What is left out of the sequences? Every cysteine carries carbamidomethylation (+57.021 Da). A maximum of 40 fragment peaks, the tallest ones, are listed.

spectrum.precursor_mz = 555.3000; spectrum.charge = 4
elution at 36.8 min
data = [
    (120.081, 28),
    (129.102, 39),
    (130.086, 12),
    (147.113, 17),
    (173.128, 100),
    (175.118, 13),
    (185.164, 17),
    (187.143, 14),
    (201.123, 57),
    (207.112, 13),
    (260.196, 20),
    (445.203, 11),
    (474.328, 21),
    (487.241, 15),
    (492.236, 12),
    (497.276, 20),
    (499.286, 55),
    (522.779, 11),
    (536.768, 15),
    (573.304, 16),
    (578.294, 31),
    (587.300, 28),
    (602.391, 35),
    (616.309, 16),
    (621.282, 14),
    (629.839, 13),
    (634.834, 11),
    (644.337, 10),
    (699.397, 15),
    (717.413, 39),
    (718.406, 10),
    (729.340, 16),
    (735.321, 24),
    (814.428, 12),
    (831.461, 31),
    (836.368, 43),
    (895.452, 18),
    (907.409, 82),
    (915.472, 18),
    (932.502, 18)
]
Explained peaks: 129.10 y1-H2O, 717.41 y7, 602.39 y6, 831.46 y8, 578.29 b11-H2O++, 587.30 b11++, 474.33 y4, 260.20 y2, 932.50 y9, 915.47 y9-NH3, 147.11 y1, 573.30 y17+++, 616.31 b5, 699.40 y7-H2O, 487.24 b9++, 187.14 y3++, 130.09 y1-NH3, 814.43 y8-NH3, 634.83 b12-H2O++
Leading candidate: KMIQDGKGDVTITNDGATILK
Chance of being right: 99%
Also possible: n/a
PTMs: none | Elemental formula: C94H164N26O33S | Monoisotopic mass: 2217.1675 Da | Precursor mass error: +1.5 ppm | Matched intensity: 41% | From protein: T-complex protein 1 subunit delta (CCT4, P50991) | Observed mass: 2217.171 Da | Residues the ladder does not order: K1-Q4, G6-D9, V10-T11, G16-A17

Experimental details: Organism: Homo sapiens. Fragment ions were generated by HCD.